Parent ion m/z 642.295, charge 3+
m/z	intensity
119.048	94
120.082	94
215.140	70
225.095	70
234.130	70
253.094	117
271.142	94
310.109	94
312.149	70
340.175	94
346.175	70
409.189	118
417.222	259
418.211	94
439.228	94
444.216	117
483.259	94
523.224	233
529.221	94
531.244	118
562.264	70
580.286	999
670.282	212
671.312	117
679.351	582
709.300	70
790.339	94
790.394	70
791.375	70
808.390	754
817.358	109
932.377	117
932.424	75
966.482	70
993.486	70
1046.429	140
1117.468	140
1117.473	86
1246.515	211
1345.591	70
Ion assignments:
m/z 417.222: y4
m/z 580.286: y5
m/z 679.351: y6
m/z 340.175: y6++
m/z 808.390: y7
m/z 993.486: y9
m/z 253.094: b2
m/z 310.109: b3
m/z 409.189: b4
m/z 523.224: b5
m/z 670.282: b6
m/z 817.358: b7
m/z 932.377: b8
m/z 1046.429: b9
m/z 1117.468: b10
m/z 1246.515: b11
m/z 1345.591: b12
m/z 790.339: b14++
m/z 790.394: y7-H2O
m/z 791.375: y7-NH3
m/z 225.095: a2
m/z 271.142: internal-GVN
m/z 418.211: internal-GVNF
m/z 120.082: imm(F)
Leading candidate: DHGVNFFDNAEVYANGR
Certainty: 90%
Modified residues: none
Molecular formula: C84H117N25O28
Monoisotopic mass: 1923.8500 Da
Intensity explained: 78%
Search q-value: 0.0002
From protein: Probable voltage-gated potassium channel subunit beta (KAB1, O23016)
Position in protein: 42-58
Species: Arabidopsis thaliana
Neutral mass: 1923.863 Da
Stretches of unproven order: D1-H2, N15-R17

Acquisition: In terms of species, the sample is from Arabidopsis thaliana. For digestion, trypsin was used. Run on TripleTOF 5600.